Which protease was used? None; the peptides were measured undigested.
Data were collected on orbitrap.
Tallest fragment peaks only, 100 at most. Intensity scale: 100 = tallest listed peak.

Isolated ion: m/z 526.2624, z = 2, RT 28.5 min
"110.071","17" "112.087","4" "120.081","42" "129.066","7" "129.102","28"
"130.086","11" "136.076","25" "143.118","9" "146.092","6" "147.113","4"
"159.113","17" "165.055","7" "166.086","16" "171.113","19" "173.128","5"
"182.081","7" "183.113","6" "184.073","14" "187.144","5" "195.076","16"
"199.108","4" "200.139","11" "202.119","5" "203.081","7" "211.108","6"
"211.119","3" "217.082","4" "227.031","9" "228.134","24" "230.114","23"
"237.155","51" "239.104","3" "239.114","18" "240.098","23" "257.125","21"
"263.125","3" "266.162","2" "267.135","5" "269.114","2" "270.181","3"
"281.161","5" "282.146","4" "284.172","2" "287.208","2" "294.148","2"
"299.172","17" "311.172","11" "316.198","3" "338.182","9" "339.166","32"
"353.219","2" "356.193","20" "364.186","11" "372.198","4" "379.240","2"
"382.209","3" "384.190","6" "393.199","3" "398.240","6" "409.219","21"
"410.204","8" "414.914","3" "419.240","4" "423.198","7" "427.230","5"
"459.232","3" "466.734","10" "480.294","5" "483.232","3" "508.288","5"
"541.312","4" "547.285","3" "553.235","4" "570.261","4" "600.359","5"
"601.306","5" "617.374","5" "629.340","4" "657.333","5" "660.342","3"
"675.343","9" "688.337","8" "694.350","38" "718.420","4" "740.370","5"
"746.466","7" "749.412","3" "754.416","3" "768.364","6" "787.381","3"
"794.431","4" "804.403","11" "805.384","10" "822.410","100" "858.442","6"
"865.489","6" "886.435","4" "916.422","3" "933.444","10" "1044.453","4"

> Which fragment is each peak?
y1 166.09
y2 267.14
y3 364.19
y6 694.35
y7 822.41
b2 230.11
b5 601.31
b6 688.34
b7 2+ 393.20
b8 886.44
y6-NH3 2+ 339.17
y7-H2O 804.40
y7-NH3 805.38
y8-NH3 933.44
y8-H2O 2+ 466.73
b7-NH3 768.36
b7-H2O 2+ 384.19
a2 202.12
a6 660.34
a8 858.44
int(QSR) 372.20
int(QSRS) 459.23
Imm-R-NH3 112.09
Imm-F 120.08

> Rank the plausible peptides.
TQQSRSPTF (confidence 0.99)

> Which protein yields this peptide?
Spindle and centriole-associated protein 1 (SPICE1, Q8N0Z3), residues 635 to 643.

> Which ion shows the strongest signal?
The ion y7 accounts for m/z 822.410: the last 7 residues (QSRSPTF), charge 1+.

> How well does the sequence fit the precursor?
Theoretical m/z = 526.2620, thus error = +0.8 ppm.

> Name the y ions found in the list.
y1, y2, y3, y6 and y7.